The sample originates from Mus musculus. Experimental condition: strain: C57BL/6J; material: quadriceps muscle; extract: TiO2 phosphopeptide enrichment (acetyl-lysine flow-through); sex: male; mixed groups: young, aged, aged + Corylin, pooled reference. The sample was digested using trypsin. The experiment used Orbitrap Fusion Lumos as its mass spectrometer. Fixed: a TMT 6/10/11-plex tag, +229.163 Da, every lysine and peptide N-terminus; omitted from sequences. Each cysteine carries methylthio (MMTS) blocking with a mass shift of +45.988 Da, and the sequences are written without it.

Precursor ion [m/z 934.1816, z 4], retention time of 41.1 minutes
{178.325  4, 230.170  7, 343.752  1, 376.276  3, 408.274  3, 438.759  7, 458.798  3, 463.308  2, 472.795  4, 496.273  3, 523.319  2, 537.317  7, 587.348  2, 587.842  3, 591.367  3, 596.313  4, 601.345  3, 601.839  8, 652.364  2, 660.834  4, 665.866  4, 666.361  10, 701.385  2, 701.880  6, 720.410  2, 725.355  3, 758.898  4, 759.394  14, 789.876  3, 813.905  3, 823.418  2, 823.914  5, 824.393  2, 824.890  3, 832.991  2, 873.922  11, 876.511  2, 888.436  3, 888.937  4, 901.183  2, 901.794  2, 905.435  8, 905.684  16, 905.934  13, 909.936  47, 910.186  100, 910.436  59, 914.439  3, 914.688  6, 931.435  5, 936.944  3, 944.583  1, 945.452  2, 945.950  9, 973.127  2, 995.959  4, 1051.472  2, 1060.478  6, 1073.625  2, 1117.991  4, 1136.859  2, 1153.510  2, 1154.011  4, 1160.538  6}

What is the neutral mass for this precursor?
3732.697 Da, which is the difference m/z − 1.00728 multiplied by 4.

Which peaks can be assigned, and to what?
376.28 [y1 +K], 463.31 [y2 +S], 591.37 [y4 +GA], 720.41 [y5 +E], 876.51 [y6 +R], 438.76 [y6^2+], 496.27 [y7^2+ +D], 596.31 [y9^2+ +AE], 660.83 [y10^2+ +E], 725.36 [y11^2+ +E], 789.88 [y12^2+ +E], 343.75 [b2^2+ +KV], 408.27 [b3^2+ +E], 944.58 [b4 +E], 472.80 [b4^2+], 1073.63 [b5 +E], 537.32 [b5^2+], 601.35 [b6^2+ +Q], 665.87 [b7^2+ +E], 701.39 [b8^2+ +A], 758.90 [b9^2+ +D], 823.42 [b10^2+ +E], 945.45 [b12^2+ +ED], 824.39 [y13-H3PO4^2+], 873.92 [y14-H3PO4^2+], 931.44 [y15-H3PO4^2+], 995.96 [y16-H3PO4^2+], 1060.48 [y17-H3PO4^2+], 1117.99 [y18-H3PO4^2+], 1153.51 [y19-H3PO4^2+], 936.94 [b12-NH3^2+], 230.17 [whole tag], 824.89 [y13-H3PO4^2+ isotope], 1154.01 [y19-H3PO4^2+ isotope]

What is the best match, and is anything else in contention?
KVEEEQEADEEDVS(ph)EEEAEDREGASK (99%)

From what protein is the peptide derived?
Thioredoxin-related transmembrane protein 1 (Tmx1, Q8VBT0), residues 232 to 257.

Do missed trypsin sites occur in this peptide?
Missed cleavages: 2; C-terminal to K1 and R21.

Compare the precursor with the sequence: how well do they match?
Expected m/z 934.1819; deviation -0.3 ppm.